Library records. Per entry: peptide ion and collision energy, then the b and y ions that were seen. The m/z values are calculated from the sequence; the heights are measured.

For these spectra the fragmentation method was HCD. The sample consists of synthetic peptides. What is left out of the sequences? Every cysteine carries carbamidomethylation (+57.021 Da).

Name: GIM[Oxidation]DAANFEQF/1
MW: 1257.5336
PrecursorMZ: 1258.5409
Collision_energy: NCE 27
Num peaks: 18
166.086 3 y(1)
171.113 3 b(2)
294.145 32 y(2)
318.148 17 b(3)
423.187 11 y(3)
433.175 23 b(4)
504.212 62 b(5)
570.256 11 y(4)
575.249 79 b(6)
684.299 24 y(5)
689.292 40 b(7)
755.336 37 y(6)
826.373 6 y(7)
836.361 100 b(8)
941.400 6 y(8)
965.403 45 b(9)
1088.435 8 y(9)
1093.462 22 b(10)

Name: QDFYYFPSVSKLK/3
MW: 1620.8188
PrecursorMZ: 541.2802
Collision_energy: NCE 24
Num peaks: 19
147.113 12 y(1)
244.093 5 b(2)
379.742 100 y(7)²⁺
391.161 5 b(3)
453.276 32 y(8)²⁺
475.324 9 y(4)
534.808 26 y(9)²⁺
554.225 15 b(4)
574.392 10 y(5)
616.340 25 y(10)²⁺
661.424 25 y(6)
689.874 15 y(11)²⁺
717.288 35 b(5)
738.364 11 b(12)²⁺
747.387 7 y(12)²⁺
758.477 89 y(7)
864.356 7 b(6)
905.545 6 y(8)
1068.609 5 y(9)

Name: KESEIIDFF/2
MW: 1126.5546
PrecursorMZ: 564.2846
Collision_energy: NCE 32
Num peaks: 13
166.086 87 y(1)
258.145 8 b(2)
294.155 1 b(5)²⁺
313.155 34 y(2)
345.177 4 b(3)
350.697 1 b(6)²⁺
408.211 1 b(7)²⁺
428.182 1 y(3)
474.219 13 b(4)
587.304 56 b(5)
700.388 28 b(6)
815.415 100 b(7)
962.483 19 b(8)

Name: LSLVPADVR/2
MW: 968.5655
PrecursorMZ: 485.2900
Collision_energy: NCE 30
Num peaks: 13
175.119 3 y(1)
201.123 12 b(2)
274.187 37 y(2)
279.156 15 y(5)²⁺
314.207 14 b(3)
328.690 1 y(6)²⁺
389.214 1 y(3)
413.276 3 b(4)
460.251 1 y(4)
557.304 100 y(5)
656.373 16 y(6)
769.457 14 y(7)
856.489 9 y(8)

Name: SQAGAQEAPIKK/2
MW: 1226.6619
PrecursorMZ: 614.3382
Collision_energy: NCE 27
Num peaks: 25
147.113 15 y(1)
216.098 100 b(2)
275.208 14 y(2)
287.135 35 b(3)
344.156 7 b(4)
388.292 2 y(3)
407.245 1 y(7)²⁺
415.194 11 b(5)
442.764 2 y(8)²⁺
471.274 7 y(9)²⁺
485.345 38 y(4)
506.793 56 y(10)²⁺
543.252 5 b(6)
556.382 21 y(5)
570.822 9 y(11)²⁺
672.295 8 b(7)
685.424 18 y(6)
743.332 13 b(8)
813.483 25 y(7)
840.385 1 b(9)
884.520 14 y(8)
941.541 56 y(9)
953.469 6 b(10)
1012.579 88 y(10)
1081.564 3 b(11)

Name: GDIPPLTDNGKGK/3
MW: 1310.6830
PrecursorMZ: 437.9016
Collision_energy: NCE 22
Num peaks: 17
147.113 2 y(1)
173.056 2 b(2)
204.134 2 y(2)
252.150 1 y(5)²⁺
286.140 4 b(3)
383.193 1 b(4)
389.251 1 y(4)
416.730 1 y(8)²⁺
465.256 16 y(9)²⁺
503.294 1 y(5)
513.783 100 y(10)²⁺
570.325 4 y(11)²⁺
583.296 1 b(12)²⁺
627.838 1 y(12)²⁺
719.368 2 y(7)
832.452 1 y(8)
929.505 2 y(9)

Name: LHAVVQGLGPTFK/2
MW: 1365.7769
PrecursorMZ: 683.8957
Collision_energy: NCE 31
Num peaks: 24
147.113 5 y(1)
251.150 100 b(2)
294.181 8 y(2)
322.187 59 b(3)
395.229 2 y(3)
421.256 19 b(4)
438.259 1 b(9)²⁺
492.282 15 y(4)
520.324 10 b(5)
549.303 31 y(5)
627.354 40 y(12)²⁺
648.383 4 b(6)
662.387 6 y(6)
705.404 4 b(7)
719.409 28 y(7)
818.488 5 b(8)
847.467 12 y(8)
875.510 5 b(9)
946.536 37 y(9)
1045.604 36 y(10)
1073.610 2 b(11)
1116.641 81 y(11)
1220.679 1 b(12)
1253.700 1 y(12)

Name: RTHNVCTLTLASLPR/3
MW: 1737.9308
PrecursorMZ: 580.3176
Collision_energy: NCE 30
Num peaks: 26
175.119 6 y(1)
255.133 33 b(4)²⁺
272.166 15 y(5)²⁺
272.172 15 y(2)
304.667 34 b(5)²⁺
384.682 34 b(6)²⁺
385.256 9 y(3)
395.215 15 b(3)
435.206 46 b(7)²⁺
472.288 55 y(4)
491.748 18 b(8)²⁺
509.258 14 b(4)
542.272 27 b(9)²⁺
543.325 100 y(5)
598.814 3 b(10)²⁺
608.326 34 b(5)
634.332 6 b(11)²⁺
656.409 60 y(6)
757.457 99 y(7)
768.357 11 b(6)
869.405 20 b(7)
870.541 26 y(8)
971.588 20 y(9)
982.489 11 b(8)
1083.536 8 b(9)
1131.619 18 y(10)

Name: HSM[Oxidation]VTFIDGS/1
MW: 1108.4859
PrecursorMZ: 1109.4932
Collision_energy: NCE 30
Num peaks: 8
225.098 69 b(2)
372.134 61 b(3)
471.202 92 b(4)
572.250 73 b(5)
639.298 37 y(6)
719.318 100 b(6)
832.402 78 b(7)
947.429 83 b(8)

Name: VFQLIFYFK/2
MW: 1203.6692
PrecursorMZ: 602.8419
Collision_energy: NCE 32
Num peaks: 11
147.113 22 y(1)
247.144 42 b(2)
294.181 51 y(2)
375.203 41 b(3)
457.245 48 y(3)
488.287 9 b(4)
604.313 79 y(4)
717.397 67 y(5)
830.481 100 y(6)
958.540 89 y(7)
1105.608 26 y(8)

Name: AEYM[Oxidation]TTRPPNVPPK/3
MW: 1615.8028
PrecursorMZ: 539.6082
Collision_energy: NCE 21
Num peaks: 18
147.113 1 y(1)
201.087 27 b(2)
341.218 3 y(3)
364.150 4 b(3)
374.721 1 y(7)²⁺
435.195 5 b(7)²⁺
452.772 3 y(8)²⁺
503.296 6 y(9)²⁺
511.186 2 b(4)
553.819 23 y(10)²⁺
554.330 12 y(5)
627.337 24 y(11)²⁺
638.803 1 b(11)²⁺
687.330 1 b(12)²⁺
708.869 100 y(12)²⁺
748.435 6 y(7)
773.390 7 y(13)²⁺
869.382 1 b(7)

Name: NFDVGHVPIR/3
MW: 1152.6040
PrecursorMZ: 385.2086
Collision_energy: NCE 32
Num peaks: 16
175.119 19 y(1)
193.132 4 y(3)²⁺
242.666 1 y(4)²⁺
262.119 1 b(2)
288.203 4 y(2)
311.195 12 y(5)²⁺
339.706 21 y(6)²⁺
385.256 100 y(3)
389.240 10 y(7)²⁺
446.754 6 y(8)²⁺
484.324 24 y(4)
520.288 1 y(9)²⁺
621.383 4 y(5)
678.405 12 y(6)
777.473 1 y(7)
892.500 1 y(8)

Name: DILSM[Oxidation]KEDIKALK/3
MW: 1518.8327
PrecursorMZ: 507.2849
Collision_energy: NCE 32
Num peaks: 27
147.113 29 y(1)
229.118 50 b(2)
260.197 14 y(2)
286.710 22 y(5)²⁺
331.234 19 y(3)
342.202 4 b(3)
344.224 2 y(6)²⁺
408.745 1 y(7)²⁺
429.234 2 b(4)
459.329 13 y(4)
472.792 10 y(8)²⁺
546.310 20 y(9)²⁺
572.413 10 y(5)
576.270 1 b(5)
589.826 73 y(10)²⁺
595.310 3 b(10)²⁺
630.829 2 b(11)²⁺
646.368 100 y(11)²⁺
687.440 9 y(6)
702.910 1 y(12)²⁺
704.365 1 b(6)
816.483 17 y(7)
833.407 6 b(7)
944.578 13 y(8)
948.434 5 b(8)
1061.518 1 b(9)
1091.613 1 y(9)

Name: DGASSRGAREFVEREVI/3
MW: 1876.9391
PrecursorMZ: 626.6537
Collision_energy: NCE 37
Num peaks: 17
132.102 55 y(1)
173.056 100 b(2)
231.170 18 y(2)
244.093 45 b(3)
331.125 8 b(4)
429.712 36 b(9)²⁺
494.234 23 b(10)²⁺
516.314 27 y(4)
567.768 14 b(11)²⁺
617.302 30 b(12)²⁺
645.357 51 y(5)
652.852 66 y(11)²⁺
681.823 63 b(13)²⁺
702.317 7 b(8)
817.934 18 y(14)²⁺
891.493 38 y(7)
1020.536 30 y(8)